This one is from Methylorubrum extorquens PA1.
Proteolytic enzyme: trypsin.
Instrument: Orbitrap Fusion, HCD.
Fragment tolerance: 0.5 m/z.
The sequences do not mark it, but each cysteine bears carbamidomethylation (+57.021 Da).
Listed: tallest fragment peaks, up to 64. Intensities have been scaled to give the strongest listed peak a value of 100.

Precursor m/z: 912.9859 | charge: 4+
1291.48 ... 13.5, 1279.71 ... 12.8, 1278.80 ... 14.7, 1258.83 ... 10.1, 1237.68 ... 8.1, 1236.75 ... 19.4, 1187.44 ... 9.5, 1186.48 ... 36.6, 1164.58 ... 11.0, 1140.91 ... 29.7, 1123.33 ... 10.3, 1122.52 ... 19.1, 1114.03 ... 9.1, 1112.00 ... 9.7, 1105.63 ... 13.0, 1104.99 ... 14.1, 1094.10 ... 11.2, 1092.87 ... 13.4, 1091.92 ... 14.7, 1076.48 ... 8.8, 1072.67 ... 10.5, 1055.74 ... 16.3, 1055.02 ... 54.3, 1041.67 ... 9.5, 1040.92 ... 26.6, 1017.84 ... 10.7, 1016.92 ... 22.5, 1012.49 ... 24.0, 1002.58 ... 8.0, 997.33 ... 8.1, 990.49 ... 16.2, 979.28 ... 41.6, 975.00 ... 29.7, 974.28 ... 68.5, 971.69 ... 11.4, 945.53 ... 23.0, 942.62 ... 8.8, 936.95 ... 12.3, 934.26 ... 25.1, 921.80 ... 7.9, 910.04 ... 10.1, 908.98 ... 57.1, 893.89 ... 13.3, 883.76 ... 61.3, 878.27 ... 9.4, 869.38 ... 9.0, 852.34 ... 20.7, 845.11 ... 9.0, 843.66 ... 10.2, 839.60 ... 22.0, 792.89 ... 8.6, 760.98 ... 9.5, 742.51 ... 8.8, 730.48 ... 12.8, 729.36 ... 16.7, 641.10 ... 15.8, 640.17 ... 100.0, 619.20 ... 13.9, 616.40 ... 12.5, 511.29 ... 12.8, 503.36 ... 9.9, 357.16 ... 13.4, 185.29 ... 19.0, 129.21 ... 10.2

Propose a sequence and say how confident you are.
SADTINLTADPNRVPHPAVTGDKPPLEILLCAPR
Assignment confidence: very high

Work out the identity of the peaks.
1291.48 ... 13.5 [?], 1279.71 ... 12.8 [y11 13C], 1278.80 ... 14.7 [y11], 1258.83 ... 10.1 [?], 1237.68 ... 8.1 [?], 1236.75 ... 19.4 [?], 1187.44 ... 9.5 [?], 1186.48 ... 36.6 [b23²⁺], 1164.58 ... 11.0 [y32³⁺ or y10-NH3], 1140.91 ... 29.7 [y21²⁺], 1123.33 ... 10.3 [?], 1122.52 ... 19.1 [b22²⁺], 1114.03 ... 9.1 [?], 1112.00 ... 9.7 [?], 1105.63 ... 13.0 [?], 1104.99 ... 14.1 [?], 1094.10 ... 11.2 [?], 1092.87 ... 13.4 [?], 1091.92 ... 14.7 [?], 1076.48 ... 8.8 [?], 1072.67 ... 10.5 [?], 1055.74 ... 16.3 [b21-H2O²⁺], 1055.02 ... 54.3 [y29³⁺], 1041.67 ... 9.5 [?], 1040.92 ... 26.6 [?], 1017.84 ... 10.7 [?], 1016.92 ... 22.5 [?], 1012.49 ... 24.0 [?], 1002.58 ... 8.0 [b10], 997.33 ... 8.1 [?], 990.49 ... 16.2 [?], 979.28 ... 41.6 [y27³⁺], 975.00 ... 29.7 [?], 974.28 ... 68.5 [y18²⁺], 971.69 ... 11.4 [y8], 945.53 ... 23.0 [?], 942.62 ... 8.8 [?], 936.95 ... 12.3 [?], 934.26 ... 25.1 [?], 921.80 ... 7.9 [y25³⁺], 910.04 ... 10.1 [?], 908.98 ... 57.1 [?], 893.89 ... 13.3 [?], 883.76 ... 61.3 [?], 878.27 ... 9.4 [?], 869.38 ... 9.0 [b9-H2O], 852.34 ... 20.7 [?], 845.11 ... 9.0 [?], 843.66 ... 10.2 [?], 839.60 ... 22.0 [?], 792.89 ... 8.6 [?], 760.98 ... 9.5 [y21³⁺], 742.51 ... 8.8 [?], 730.48 ... 12.8 [?], 729.36 ... 16.7 [y6], 641.10 ... 15.8 [?], 640.17 ... 100.0 [y11²⁺], 619.20 ... 13.9 [?], 616.40 ... 12.5 [y5], 511.29 ... 12.8 [?], 503.36 ... 9.9 [y4], 357.16 ... 13.4 [b4-H2O], 185.29 ... 19.0 [?], 129.21 ... 10.2 [?]

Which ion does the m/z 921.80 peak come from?
The ion at m/z 921.80 is y25³⁺, corresponding to the last 25 residues (DPNRVPHPAVTGDKPPLEILLCAPR), charge 3+.

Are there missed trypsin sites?
missed=1; after R13.

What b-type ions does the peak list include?
b10, b22 and b23.